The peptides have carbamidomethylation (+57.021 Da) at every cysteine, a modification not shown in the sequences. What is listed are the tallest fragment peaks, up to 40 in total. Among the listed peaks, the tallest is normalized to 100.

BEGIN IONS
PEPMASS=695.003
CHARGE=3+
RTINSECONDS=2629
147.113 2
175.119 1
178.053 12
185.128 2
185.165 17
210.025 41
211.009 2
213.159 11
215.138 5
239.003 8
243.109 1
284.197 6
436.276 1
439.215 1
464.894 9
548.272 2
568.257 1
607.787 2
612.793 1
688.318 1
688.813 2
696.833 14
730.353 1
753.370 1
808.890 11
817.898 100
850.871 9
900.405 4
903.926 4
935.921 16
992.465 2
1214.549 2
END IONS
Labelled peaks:
147.113	y1 +K
439.215	y3 +YE
568.257	y4 +E
1214.549	y9
607.787	y9 2+
850.871	y13 2+
900.405	y14 2+ +V
935.921	y15 2+ +A
992.465	y16 2+ +L
213.159	b2 +VL
284.197	b3 +A
903.926	y15-CH4SO 2+
185.165	a2
Best candidate: VLAVNQEN[Deamidated]EKLM[Oxidation]EEYEK, 40%; else VLAVN[Deamidated]QENEKLM[Oxidation]EEYEK, 35%; else VLAVNQ[Deamidated]ENEKLM[Oxidation]EEYEK, 25%
Localization is not certain.
Protein match: Alpha-actinin-3 (Actn3, O88990)
Location: 278-294
Species: Mus musculus
Measured neutral mass: 2081.987 Da

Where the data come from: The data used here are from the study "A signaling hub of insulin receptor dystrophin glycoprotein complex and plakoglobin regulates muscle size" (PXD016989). Material from Mus musculus was analysed. Sample conditions: extract: anion exchange (Resource Q) protein complex fraction, SDS-PAGE lane in-gel digest. Digest: trypsin. Instrument: Q Exactive (fragmentation by HCD).